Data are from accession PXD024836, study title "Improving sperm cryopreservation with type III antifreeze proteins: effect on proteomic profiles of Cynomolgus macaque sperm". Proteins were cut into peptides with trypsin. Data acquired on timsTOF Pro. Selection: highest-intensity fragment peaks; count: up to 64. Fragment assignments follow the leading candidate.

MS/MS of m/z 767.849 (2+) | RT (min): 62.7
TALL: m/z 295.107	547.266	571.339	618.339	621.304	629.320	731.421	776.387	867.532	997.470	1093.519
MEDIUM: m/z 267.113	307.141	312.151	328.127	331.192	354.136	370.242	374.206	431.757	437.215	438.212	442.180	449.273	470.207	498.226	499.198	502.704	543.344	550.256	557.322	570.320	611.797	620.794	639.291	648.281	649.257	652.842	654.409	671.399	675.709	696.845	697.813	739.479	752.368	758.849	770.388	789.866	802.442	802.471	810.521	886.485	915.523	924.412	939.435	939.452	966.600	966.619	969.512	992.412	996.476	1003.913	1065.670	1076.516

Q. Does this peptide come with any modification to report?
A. Yes; deamidation on N9.

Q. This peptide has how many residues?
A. 12 residues in total.

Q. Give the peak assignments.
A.
629.320	y5
776.387	y6 +F
939.452	y7 +Y
996.476	y8 +G
1093.519	y9 +P
547.266	y9^2+
620.794	y10^2+ +F
295.107	b2 +MY
442.180	b3 +F
1076.516	y9-17
611.797	y10-18^2+
267.113	a2
758.849	parent-18^2+

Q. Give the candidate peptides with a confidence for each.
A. MYFPGYFPN[+0.9840]ELR
How sure: 95%
Lower-ranked matches: none

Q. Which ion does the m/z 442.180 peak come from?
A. The peak at m/z 442.180 is b3: the first 3 residues (MYF), charge 1+.

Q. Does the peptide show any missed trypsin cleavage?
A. Count: 0.

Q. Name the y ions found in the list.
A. y5, y6, y7, y8, y9 and y10.